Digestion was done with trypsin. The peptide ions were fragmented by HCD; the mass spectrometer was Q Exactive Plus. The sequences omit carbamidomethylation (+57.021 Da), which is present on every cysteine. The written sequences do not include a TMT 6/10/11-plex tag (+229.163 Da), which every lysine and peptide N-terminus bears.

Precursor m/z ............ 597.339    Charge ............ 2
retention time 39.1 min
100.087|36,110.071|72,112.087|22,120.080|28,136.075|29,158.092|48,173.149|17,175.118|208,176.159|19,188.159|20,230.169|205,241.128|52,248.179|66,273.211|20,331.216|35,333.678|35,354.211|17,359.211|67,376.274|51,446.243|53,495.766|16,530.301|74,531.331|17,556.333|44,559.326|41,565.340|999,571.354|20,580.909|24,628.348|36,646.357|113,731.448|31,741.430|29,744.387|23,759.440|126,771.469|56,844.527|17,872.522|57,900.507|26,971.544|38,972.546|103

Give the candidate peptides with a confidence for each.
- ESISLLM(+15.99)R - 0.99

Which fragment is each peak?
112.09 = imm. R-NH3 | 158.09 = y1-NH3 | 175.12 = y1 | 230.17 = tag ion | 331.22 = a1 | 359.21 = b1 | 446.24 = b2 | 531.33 = a3 | 559.33 = b3 | 565.34 = precursor-CH4SO²⁺ | 571.35 = y5-CH4SO | 628.35 = b4-H2O | 646.36 = b4 | 731.45 = a5 | 741.43 = b5-H2O | 759.44 = b5 | 771.47 = y7-CH4SO | 844.53 = a6 | 872.52 = b6

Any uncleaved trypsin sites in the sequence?
Missed sites: 0.